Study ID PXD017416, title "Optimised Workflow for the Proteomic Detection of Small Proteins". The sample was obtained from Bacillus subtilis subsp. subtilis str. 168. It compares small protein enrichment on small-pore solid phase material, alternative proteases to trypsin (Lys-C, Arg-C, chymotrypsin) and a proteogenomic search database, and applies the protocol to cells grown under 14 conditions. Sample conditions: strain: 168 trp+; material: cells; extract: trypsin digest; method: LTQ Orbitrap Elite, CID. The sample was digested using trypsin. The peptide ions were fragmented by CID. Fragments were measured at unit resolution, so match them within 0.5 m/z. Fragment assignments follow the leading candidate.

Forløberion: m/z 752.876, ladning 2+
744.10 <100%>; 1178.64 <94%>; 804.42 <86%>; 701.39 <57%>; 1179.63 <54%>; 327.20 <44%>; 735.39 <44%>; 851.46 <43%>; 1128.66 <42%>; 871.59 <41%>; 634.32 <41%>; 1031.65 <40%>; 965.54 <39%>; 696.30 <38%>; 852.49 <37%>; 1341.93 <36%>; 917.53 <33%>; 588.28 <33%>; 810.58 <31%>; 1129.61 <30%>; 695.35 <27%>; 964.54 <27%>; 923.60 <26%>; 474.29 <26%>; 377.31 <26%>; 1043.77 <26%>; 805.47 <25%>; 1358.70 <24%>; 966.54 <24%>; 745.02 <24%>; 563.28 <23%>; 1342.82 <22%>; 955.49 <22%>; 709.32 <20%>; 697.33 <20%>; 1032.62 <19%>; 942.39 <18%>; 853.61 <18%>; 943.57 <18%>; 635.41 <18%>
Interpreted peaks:
377.31  y(3)
563.28  y(5)
634.32  y(6)
804.42  y(8)
917.53  y(9)
1031.65  y(10)
1178.64  y(11)
327.20  b(2)
474.29  b(3)
588.28  b(4)
701.39  b(5)
871.59  b(7)
942.39  b(8)
1128.66  b(10)
1358.70  b(12)
744.10  precursor-H2O++
635.41  y(6) isotope
805.47  y(8) isotope
1032.62  y(10) isotope
1129.61  b(10) isotope
1179.63  y(11) isotope
Matches:
  [+26.0157]-HYFNIGIAADTEK (probable)
PTMs: an acetaldehyde adduct on the N-terminus; Monoisotopic mass: 1503.7358 Da; Cleavages seen: 8 of 12; Protein match: Dihydrolipoyllysine-residue acetyltransferase component of pyruvate dehydrogenase complex (pdhC, P21883); Taxon: Bacillus subtilis; Precursor neutral mass: 1503.737 Da